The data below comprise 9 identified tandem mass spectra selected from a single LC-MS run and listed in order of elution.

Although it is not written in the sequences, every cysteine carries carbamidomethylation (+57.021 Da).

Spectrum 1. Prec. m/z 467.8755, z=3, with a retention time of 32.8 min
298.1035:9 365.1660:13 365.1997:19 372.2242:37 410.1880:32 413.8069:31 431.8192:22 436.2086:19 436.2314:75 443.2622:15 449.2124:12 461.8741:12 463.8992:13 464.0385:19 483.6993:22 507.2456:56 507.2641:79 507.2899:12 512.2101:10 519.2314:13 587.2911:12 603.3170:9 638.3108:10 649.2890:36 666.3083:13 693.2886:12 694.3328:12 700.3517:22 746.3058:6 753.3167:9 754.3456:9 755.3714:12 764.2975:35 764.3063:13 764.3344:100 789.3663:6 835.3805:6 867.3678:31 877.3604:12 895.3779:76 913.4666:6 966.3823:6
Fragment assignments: y4 436.2314 | y5-CH4SO 443.2622 | p-H2O(3+) 461.8741 | b8(2+) 483.6993 | y5 507.2641 | b9(2+) 519.2314 | y6 638.3108 | b5 649.2890 | b6-H2O 746.3058 | y7 753.3167 | b6 764.3344 | b7-H2O 877.3604 | b7 895.3779 | b8 966.3823
Proposed sequence: AERYEDMAAAM[+15.9949]K
Assignment confidence: fairly high, 90%
PTMs: oxidation on M11
Monoisotopic mass: 1400.6064 Da
Error: -1.3 ppm
Bonds covered: 5 of 11

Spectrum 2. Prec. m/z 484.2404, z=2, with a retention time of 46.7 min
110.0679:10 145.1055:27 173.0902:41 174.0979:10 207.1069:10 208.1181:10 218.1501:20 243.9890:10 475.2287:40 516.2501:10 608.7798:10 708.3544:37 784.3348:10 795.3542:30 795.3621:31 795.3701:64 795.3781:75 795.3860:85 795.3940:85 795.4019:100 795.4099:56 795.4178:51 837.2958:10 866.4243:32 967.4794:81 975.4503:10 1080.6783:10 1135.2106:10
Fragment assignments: b2 173.0902 | y2 218.1501 | p-H2O(2+) 475.2287 | y6 708.3544 | y7 795.3860 | y8 866.4243
Proposed sequence: TASDDFLAK
Assignment confidence: high, 99%
PTMs: none
Monoisotopic mass: 966.4658 Da
Error: +0.4 ppm
Bonds covered: 4 of 8

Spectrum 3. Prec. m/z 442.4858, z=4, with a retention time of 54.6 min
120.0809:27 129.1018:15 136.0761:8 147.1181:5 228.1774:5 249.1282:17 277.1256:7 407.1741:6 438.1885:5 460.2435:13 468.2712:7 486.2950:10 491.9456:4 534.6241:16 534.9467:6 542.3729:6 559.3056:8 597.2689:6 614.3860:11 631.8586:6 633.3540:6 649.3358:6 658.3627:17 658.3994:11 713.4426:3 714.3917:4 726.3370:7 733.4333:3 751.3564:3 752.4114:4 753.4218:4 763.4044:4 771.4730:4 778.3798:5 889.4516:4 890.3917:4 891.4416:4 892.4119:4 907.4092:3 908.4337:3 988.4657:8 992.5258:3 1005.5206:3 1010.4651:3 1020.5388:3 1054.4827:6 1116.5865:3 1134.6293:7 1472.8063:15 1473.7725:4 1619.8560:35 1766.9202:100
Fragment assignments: imm. F 120.0809 | y1-H2O 129.1018 | imm. Y 136.0761 | a2 249.1282 | y4 486.2950 | y5 614.3860 | y10(2+) 631.8586 | y6 713.4426 | b8 1054.4827 | y9-H2O 1116.5865 | y12-H2O 1472.8063 | y12-NH3 1473.7725 | y13 1619.8560 | p 1766.9202
Proposed sequence: FEEVKEEYVKELPK
Assignment confidence: fairly high, 90%
PTMs: none
Monoisotopic mass: 1765.9138 Da
Error: +0.2 ppm
Bonds covered: 5 of 13

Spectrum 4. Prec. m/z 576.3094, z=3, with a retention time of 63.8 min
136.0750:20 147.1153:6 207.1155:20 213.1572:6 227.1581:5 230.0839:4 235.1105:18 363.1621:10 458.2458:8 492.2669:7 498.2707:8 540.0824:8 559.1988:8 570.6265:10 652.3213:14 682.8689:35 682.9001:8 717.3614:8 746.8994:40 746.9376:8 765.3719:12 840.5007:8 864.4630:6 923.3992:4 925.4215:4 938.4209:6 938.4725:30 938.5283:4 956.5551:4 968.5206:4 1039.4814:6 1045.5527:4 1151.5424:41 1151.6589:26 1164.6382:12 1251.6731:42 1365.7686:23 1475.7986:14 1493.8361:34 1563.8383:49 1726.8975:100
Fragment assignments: imm. Y 136.0750 | y1 147.1153 | a2 207.1155 | b2 235.1105 | b3 363.1621 | b4-H2O 458.2458 | y14(3+) 498.2707 | p-NH3(3+) 570.6265 | y13(2+) 682.8689 | y14(2+) 746.8994 | y11 1164.6382 | y12 1251.6731 | y14-NH3 1475.7986 | y15 1563.8383 | p 1726.8975
Proposed sequence: YAQISTSRTPLFGSAK
Assignment confidence: fairly high, 90%
PTMs: none
Monoisotopic mass: 1725.9050 Da
Error: +0.8 ppm
Bonds covered: 6 of 15

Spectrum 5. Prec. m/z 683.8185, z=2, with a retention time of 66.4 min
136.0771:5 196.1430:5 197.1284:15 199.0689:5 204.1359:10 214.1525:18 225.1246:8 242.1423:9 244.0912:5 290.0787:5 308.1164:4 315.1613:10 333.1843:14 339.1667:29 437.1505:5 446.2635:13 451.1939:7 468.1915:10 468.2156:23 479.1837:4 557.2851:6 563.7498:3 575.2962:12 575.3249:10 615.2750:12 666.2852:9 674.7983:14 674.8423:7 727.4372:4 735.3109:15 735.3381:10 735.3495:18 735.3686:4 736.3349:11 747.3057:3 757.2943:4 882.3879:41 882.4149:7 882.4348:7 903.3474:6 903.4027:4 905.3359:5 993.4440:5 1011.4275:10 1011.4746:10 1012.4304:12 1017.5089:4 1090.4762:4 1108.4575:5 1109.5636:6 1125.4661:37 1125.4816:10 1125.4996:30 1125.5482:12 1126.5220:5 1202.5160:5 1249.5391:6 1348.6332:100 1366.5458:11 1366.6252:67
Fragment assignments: y2 204.1359 | a2 214.1525 | b2-NH3 225.1246 | y3-H2O 315.1613 | y3 333.1843 | b3-NH3 339.1667 | int. EFC 437.1505 | y4 446.2635 | b4-NH3 468.2156 | y5-H2O 557.2851 | y5 575.2962 | b5-NH3 615.2750 | y6 735.3381 | y7 882.4149 | y8-H2O 993.4440 | y8 1011.4275 | y9-NH3 1108.4575 | y9 1125.4816 | b10-H2O 1202.5160
Proposed sequence: QLNEFCEIEGK
Assignment confidence: high, 99%
PTMs: only the fixed ones
Monoisotopic mass: 1365.6235 Da
Error: -0.7 ppm
Bonds covered: 8 of 10

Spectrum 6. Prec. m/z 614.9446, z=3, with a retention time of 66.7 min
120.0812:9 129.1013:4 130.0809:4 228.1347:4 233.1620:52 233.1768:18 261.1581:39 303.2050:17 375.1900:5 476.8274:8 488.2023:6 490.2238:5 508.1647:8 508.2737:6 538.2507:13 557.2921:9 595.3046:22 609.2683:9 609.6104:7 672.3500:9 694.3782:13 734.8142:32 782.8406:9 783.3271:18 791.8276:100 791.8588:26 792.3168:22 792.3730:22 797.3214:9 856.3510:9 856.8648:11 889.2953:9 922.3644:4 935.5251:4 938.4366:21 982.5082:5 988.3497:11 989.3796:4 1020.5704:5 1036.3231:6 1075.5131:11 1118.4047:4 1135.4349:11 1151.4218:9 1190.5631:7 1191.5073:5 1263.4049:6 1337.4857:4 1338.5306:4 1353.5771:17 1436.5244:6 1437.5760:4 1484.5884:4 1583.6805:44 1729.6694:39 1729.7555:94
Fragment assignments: imm. F 120.0812 | y1-H2O 129.1013 | a2 233.1620 | b2 261.1581 | y3 303.2050 | b4 490.2238 | int. NDYD 508.1647 | y9(2+) 538.2507 | y5 595.3046 | p-NH3(3+) 609.2683 | y6 694.3782 | y12(2+) 734.8142 | y13-H2O(2+) 782.8406 | y13-NH3(2+) 783.3271 | y13(2+) 791.8276 | y7-NH3 792.3730 | y14-H2O(2+) 856.3510 | y14-NH3(2+) 856.8648 | y8 938.4366 | y9 1075.5131 | y11 1353.5771 | y14 1729.7555
Proposed sequence: LFNDYDHEDVYEGVK
Assignment confidence: high, 99%
PTMs: none
Monoisotopic mass: 1841.8108 Da
Error: +0.6 ppm
Bonds covered: 9 of 14

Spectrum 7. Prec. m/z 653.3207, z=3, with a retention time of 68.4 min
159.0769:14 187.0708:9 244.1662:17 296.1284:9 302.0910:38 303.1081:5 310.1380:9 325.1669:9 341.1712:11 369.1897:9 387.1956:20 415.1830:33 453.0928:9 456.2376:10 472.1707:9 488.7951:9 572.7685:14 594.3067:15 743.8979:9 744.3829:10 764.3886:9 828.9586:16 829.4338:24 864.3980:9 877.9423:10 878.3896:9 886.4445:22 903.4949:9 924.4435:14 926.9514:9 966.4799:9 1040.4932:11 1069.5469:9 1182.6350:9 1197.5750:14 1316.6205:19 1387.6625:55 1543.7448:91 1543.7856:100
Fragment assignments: a2 159.0769 | b2 187.0708 | b4 415.1830 | y11(2+) 594.3067 | y17-NH3(2+) 877.9423 | y17(2+) 886.4445 | y12 1316.6205 | y13 1387.6625 | y15 1543.7856
Proposed sequence: DADIGVAEAERDAGIQEAK
Assignment confidence: fairly high, 90%
PTMs: none
Monoisotopic mass: 1956.9389 Da
Error: +0.7 ppm
Bonds covered: 5 of 18

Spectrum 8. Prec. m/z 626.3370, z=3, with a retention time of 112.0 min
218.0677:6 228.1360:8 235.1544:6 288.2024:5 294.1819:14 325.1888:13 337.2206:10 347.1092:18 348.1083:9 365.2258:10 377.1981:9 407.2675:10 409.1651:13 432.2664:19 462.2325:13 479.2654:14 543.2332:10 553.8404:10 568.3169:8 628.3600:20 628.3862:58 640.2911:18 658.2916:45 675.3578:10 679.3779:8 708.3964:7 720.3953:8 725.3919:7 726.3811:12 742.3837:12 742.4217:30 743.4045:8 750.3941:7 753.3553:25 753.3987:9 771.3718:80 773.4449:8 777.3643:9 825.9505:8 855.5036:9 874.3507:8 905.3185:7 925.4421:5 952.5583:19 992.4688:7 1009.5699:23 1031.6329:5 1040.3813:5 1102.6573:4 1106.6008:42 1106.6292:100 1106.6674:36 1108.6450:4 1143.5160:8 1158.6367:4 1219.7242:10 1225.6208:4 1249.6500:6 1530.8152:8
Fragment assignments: int. LN 228.1360 | int. PLN 325.1888 | int. PGPLN 479.2654 | y6 628.3862 | b6 658.2916 | y7-NH3 725.3919 | y7 742.4217 | b7-H2O 753.3553 | b7 771.3718 | y8 855.5036 | b9 925.4421 | y9 952.5583 | y10 1009.5699 | y11 1106.6292 | y12 1219.7242
Proposed sequence: CGEPLTIPGPLNPVTVGR
Assignment confidence: fairly high, 90%
PTMs: only the fixed ones
Monoisotopic mass: 1875.9877 Da
Error: +0.8 ppm
Bonds covered: 7 of 17

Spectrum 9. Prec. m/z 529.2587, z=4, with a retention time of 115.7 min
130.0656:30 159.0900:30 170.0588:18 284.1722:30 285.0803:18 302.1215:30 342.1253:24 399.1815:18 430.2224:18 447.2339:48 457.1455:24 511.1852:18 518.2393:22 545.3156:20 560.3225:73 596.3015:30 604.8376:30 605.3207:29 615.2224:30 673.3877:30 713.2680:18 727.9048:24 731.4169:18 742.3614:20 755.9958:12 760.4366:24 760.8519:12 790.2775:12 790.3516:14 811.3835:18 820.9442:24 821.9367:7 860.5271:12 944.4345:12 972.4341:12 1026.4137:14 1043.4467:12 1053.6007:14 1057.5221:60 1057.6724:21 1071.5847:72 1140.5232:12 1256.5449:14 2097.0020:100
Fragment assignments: imm. W 159.0900 | y2 284.1722 | y3 447.2339 | y4 560.3225 | y10-NH3(2+) 596.3015 | y12(2+) 727.9048 | y6 760.4366 | y13(2+) 820.9442 | b8 1043.4467 | y9 1071.5847
Proposed sequence: WDGDWFVHPDVSILYHK
Assignment confidence: fairly high, 90%
PTMs: none
Monoisotopic mass: 2113.0058 Da
Error: -0.0 ppm
Bonds covered: 7 of 16

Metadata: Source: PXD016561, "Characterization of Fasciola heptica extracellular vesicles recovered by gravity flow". The sample derives from Fasciola hepatica. The study characterises the protein cargo of extracellular vesicles released in vitro by adult Fasciola hepatica and isolated by a gravity flow dialysis method, comparing it with vesicles from differential centrifugation, and tests their immunomodulatory effects on murine dendritic cells. The deposited data are a shotgun proteomics identification of the gravity-flow vesicles. The sample: material: extracellular vesicles from excretory-secretory products; time: adult stage, 5 h culture; extract: gravity flow dialysis isolation. For digestion, trypsin was used.